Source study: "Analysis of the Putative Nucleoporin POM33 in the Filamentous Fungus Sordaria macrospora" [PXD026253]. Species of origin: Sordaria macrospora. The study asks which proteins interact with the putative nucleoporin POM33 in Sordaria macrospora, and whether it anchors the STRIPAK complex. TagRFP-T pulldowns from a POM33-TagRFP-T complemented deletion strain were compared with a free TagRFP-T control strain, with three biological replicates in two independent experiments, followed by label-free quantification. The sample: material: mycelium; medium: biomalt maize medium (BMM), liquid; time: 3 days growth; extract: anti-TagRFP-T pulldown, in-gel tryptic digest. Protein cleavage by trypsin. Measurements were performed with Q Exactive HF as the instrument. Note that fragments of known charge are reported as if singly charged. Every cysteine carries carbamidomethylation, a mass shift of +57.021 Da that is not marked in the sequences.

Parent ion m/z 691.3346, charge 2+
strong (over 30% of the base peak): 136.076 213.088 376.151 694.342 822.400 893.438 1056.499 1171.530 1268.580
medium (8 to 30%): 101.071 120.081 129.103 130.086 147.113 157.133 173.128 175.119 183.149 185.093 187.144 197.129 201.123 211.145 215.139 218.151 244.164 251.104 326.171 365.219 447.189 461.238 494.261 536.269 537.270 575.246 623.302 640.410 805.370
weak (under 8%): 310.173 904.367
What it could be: {"LPDYAQAEEFAK": 0.99}
Modified residues: none
Calculated mass: 1380.6561 Da
Mass error: -1.1 ppm
Bond coverage: 11 of 11
Protein match: Isocitrate lyase (SMACR_04370, A0A8S8ZJP5)
Position in protein: 409-420
Protein's organism: Sordaria macrospora
Precursor neutral mass: 1380.655 Da
Residues the ladder does not order: none
Fragment annotation: immonium Q = 101.07, immonium F = 120.08, y1-H2O = 129.10, y1-NH3 = 130.09, immonium Y = 136.08, y1 = 147.11, a2 = 183.15, internal PD-CO = 185.09, y2-NH3 = 201.12, b2 = 211.15, internal PD = 213.09, y2 = 218.15, b3 = 326.17, y3 = 365.22, internal PDY = 376.15, internal PDYA = 447.19, y4 = 494.26, internal PDYAQ = 575.25, y5 = 623.30, y6 = 694.34, y7-NH3 = 805.37, y7 = 822.40, y8 = 893.44, y9 = 1056.50, y10 = 1171.53, y11 = 1268.58